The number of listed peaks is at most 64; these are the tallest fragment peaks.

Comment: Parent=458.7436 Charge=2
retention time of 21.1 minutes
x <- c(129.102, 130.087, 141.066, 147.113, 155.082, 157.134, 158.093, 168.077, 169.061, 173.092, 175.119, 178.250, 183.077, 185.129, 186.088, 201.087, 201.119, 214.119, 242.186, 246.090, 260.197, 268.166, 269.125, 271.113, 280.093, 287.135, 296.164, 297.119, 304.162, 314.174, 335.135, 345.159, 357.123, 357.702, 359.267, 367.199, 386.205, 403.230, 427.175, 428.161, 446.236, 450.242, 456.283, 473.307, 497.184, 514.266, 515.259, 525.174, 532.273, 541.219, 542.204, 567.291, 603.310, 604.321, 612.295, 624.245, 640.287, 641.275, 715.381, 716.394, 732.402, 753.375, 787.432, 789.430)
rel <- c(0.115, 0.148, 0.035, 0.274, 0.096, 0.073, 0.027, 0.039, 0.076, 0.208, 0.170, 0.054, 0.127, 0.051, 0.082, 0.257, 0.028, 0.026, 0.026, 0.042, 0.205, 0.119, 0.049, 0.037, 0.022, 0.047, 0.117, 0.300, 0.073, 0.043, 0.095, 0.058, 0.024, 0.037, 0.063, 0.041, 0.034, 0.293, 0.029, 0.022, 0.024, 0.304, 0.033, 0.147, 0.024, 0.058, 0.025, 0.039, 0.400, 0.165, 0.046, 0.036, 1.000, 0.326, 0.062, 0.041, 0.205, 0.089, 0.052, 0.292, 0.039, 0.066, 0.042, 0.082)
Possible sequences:
  EAIAEVER, uncertain, 45%
  EALAEVER, uncertain, 45%
The I/L forms fit the peaks equally well.
Measured neutral mass: 915.473 Da
Fragment annotation (top candidate): 157.134 -> internal-AI-CO, 158.093 -> y1-NH3, 173.092 -> a2, 175.119 -> y1, 183.077 -> b2-H2O, 185.129 -> internal-AI, 201.087 -> b2, 287.135 -> y2-NH3, 296.164 -> b3-H2O, 304.162 -> y2, 314.174 -> b3, 367.199 -> b4-H2O, 386.205 -> y3-NH3, 403.230 -> y3, 514.266 -> y4-H2O, 532.273 -> y4, 603.310 -> y5, 716.394 -> y6, 787.432 -> y7

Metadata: Derived from Moorella thermoacetica ATCC 39073. Sample details: strain: ATCC 39073. Cleavage enzyme: trypsin. Setup: Orbitrap Fusion Lumos, HCD.